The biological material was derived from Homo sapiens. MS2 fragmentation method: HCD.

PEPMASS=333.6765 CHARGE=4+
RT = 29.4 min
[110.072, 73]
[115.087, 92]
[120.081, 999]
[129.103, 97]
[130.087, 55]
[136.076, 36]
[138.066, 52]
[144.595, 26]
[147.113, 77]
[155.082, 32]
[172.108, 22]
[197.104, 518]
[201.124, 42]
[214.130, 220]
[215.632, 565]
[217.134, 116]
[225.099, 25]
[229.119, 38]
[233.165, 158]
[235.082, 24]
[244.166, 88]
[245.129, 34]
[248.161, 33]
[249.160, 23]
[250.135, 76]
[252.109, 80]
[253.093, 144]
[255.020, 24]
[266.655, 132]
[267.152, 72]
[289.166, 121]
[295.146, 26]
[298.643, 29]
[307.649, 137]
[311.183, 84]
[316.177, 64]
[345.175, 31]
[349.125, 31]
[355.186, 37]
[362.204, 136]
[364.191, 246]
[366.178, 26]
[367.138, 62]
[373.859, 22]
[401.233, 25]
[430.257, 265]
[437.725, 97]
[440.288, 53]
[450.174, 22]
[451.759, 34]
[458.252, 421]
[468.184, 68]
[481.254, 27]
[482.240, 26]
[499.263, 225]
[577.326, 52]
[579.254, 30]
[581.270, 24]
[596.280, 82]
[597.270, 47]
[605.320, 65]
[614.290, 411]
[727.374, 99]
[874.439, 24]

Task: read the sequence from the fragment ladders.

Taking the precursor at m/z 333.6765 with its charge of 4+, we get a neutral mass of 1330.677 Da.

With water plus a proton (19.018) as the starting point, the y ladder from the C-terminus reads:
y1 147.113: +128.095 = K
y2 248.161: +101.048 = T
y3 362.204: +114.043 = N
y4 499.263: +137.059 = H
y5 614.290: +115.027 = D
y6 727.374: +113.084 = L/I
y7 874.439: +147.065 = F
Delta (MH+ - last y): 457.25 = residues left unassigned

Start at 1.007 (a proton) and follow the b series from the N-terminus:
b2 214.130: +213.123 = a gap that fits G + R, or N + V (order open)
b3 311.183: +97.053 = P
b4 458.252: +147.069 = F
b5 605.320: +147.068 = F

These singly charged ions give only part of the sequence: <gap 213.123>PFFLDHNTK. Mass does not tell L from I, so L stands for either.

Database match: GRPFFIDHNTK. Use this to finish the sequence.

GR accounts for the 213.123 gap (calc. 213.123).
Calculated mass 1330.678 Da; observed 1330.677 Da.

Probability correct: 0.99
Annotated peaks: 120.081 = imm(F) | 197.104 = b2-NH3 | 458.252 = b4 | 614.290 = y5 | 430.257 = a4 | 364.191 = y6++ | 499.263 = y4 | 214.130 = b2 | 253.093 = internal DH | 307.649 = y5++ | 362.204 = y3 | 217.134 = internal PF-CO | 727.374 = y6 | 129.103 = y1-H2O | 437.725 = y7++ | 311.183 = b3 | 596.280 = y5-H2O | 252.109 = internal HN | 147.113 = y1 | 250.135 = y4++ | 110.072 = imm(H) | 468.184 = internal DHNT | 605.320 = b5 | 367.138 = internal DHN | 130.087 = y1-NH3 | 577.326 = a5 | 201.124 = internal ID-CO | 229.119 = internal ID | 355.186 = y6-H2O++ | 245.129 = internal PF | 248.161 = y2 | 345.175 = y3-NH3 | 298.643 = y5-H2O++ | 481.254 = y4-H2O | 482.240 = y4-NH3 | 366.178 = internal IDH | 295.146 = internal FF | 401.233 = internal RPF | 225.099 = internal DH-CO | 874.439 = y7